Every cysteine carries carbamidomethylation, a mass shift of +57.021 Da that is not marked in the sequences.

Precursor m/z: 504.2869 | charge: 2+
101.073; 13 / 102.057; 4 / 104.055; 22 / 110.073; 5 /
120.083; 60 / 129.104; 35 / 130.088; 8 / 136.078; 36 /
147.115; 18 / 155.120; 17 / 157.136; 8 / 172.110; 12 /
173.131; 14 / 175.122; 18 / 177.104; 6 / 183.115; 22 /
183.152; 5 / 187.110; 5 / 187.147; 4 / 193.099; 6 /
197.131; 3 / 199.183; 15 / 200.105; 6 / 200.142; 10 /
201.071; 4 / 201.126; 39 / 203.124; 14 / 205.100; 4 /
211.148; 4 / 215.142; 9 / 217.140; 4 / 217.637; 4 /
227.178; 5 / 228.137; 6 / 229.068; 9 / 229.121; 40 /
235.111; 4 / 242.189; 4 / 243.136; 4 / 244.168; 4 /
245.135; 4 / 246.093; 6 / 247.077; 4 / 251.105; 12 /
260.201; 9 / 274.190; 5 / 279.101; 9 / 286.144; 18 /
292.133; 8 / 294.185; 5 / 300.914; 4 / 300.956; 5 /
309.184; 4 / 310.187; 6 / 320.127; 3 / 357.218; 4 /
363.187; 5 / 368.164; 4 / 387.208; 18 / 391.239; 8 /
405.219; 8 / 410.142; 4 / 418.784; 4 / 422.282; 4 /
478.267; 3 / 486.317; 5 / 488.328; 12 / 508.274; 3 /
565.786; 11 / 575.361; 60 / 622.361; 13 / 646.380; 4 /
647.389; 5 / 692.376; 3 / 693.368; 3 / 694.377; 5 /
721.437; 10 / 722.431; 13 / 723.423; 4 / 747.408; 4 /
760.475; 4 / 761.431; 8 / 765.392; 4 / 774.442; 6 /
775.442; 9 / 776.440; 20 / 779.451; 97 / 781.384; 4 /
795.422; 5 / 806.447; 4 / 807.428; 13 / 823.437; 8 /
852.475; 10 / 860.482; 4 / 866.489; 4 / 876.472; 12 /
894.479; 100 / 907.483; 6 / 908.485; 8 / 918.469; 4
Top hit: IDGFSTLVR
Certainty: 99%
Modified residues: none
Share of listed intensity explained: 45%
Bond coverage: 7 of 8
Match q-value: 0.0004
Taxon: Carnobacterium maltaromaticum
Stretches of unproven order: T6-L7
Peaks accounted for: 175.122 (y1 +R), 274.190 (y2 +V), 488.328 (y4 +TL), 575.361 (y5 +S), 722.431 (y6 +F), 779.451 (y7 +G), 894.479 (y8 +D), 229.121 (b2 +ID), 286.144 (b3 +G), 876.472 (y8-H2O), 201.126 (a2), 177.104 (int GF-CO), 187.147 (int TL-CO), 197.131 (int TL-H2O), 205.100 (int GF), 215.142 (int TL), 235.111 (int FS), 292.133 (int GFS), 320.127 (int DGF), 120.083 (immonium F)

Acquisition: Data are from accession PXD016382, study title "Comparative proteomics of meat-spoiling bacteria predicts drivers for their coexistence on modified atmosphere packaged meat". Digestion: trypsin. Mass spectrometer: Q Exactive HF-X. Fragmentation method: HCD.